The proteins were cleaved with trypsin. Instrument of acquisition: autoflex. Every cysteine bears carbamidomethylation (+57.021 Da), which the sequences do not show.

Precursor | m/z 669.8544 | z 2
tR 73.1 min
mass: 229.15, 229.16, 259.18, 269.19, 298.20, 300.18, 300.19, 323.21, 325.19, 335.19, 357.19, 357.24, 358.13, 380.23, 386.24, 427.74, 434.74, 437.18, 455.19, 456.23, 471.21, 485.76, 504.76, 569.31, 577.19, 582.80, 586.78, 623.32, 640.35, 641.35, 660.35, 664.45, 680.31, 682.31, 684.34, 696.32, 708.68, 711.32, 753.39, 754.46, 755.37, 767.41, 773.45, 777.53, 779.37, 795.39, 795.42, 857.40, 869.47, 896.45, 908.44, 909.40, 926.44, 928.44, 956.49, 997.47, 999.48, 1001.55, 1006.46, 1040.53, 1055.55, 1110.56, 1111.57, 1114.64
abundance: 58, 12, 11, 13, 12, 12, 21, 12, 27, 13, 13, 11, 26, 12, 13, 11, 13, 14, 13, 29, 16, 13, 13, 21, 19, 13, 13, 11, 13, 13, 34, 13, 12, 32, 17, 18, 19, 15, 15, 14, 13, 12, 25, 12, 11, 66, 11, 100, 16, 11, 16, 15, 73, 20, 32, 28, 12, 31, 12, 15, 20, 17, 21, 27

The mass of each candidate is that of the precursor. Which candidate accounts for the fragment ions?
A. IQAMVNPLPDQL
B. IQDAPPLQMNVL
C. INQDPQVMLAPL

Answer: C
The b and y ions that match come to 0 for A, 0 for B and 8 for C.

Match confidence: almost certain, 99%
Peak identities: y2 (229.15) | y3 (300.19) | int PQV (325.19) | int NQD (358.13) | int PQVM (456.23) | b4 (471.21) | int PQVML (569.31) | b6 (696.32) | b7 (795.39) | b8-17 (909.40) | b8 (926.44) | b10 (1110.56) | y10 (1111.57)